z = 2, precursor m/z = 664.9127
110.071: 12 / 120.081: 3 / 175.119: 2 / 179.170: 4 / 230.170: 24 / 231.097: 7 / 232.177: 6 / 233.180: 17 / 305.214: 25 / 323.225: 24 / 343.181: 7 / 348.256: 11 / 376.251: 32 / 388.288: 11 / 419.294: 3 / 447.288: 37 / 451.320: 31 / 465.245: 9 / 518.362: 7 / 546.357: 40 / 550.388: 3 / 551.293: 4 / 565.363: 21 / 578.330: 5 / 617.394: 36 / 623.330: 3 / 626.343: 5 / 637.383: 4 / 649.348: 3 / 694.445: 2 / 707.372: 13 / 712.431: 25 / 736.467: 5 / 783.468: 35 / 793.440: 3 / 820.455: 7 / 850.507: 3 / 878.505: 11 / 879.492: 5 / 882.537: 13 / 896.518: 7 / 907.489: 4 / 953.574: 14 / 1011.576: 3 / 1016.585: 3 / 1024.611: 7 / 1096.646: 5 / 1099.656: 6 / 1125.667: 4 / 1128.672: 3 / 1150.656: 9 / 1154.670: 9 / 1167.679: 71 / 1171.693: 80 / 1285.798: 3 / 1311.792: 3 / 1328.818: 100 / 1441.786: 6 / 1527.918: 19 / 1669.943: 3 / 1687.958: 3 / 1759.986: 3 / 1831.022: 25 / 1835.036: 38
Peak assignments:
| m/z | ion |
|---|---|
| 451.320 | y1 +K[+304.2071] |
| 565.363 | y2 +N |
| 712.431 | y3 +F |
| 783.468 | y4 +A |
| 882.537 | y5 +V |
| 953.574 | y6 +A |
| 376.251 | b1 +[+304.2071]-A |
| 447.288 | b2 +A |
| 546.357 | b3 +V |
| 617.394 | b4 +A |
| 878.505 | b6 +FN |
| 348.256 | a1 |
| 419.294 | a2 |
| 518.362 | a3 |
| 850.507 | a6 |
| 1328.818 | p |
| 120.081 | imm F |
| 305.214 | tag ion |
Assignment: [+304.2071]-AAVAFNK[+304.2071] [confident]
Modified residues: a TMTpro tag on the N-terminus and a TMTpro tag on K7 | Precursor error: -0.1 ppm | Explained intensity: 47% | Bonds covered: 6 of 6 | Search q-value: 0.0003 | Protein match: peptidylprolyl isomerase (Fkbp15, A0A8I6A7U0) | Precursor neutral mass: 1327.811 Da | Order not fixed by the main ion series: none

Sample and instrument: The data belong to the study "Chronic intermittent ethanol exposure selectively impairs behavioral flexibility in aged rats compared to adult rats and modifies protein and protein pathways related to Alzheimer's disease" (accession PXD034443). This sample is of Rattus norvegicus origin. Sample details: material: hippocampus; time: aged (70 weeks old at start); tmt mix: ethanol gavage and water gavage rats; fraction: 15. Proteins were cut into peptides with trypsin. The peptides were measured on Q Exactive HF.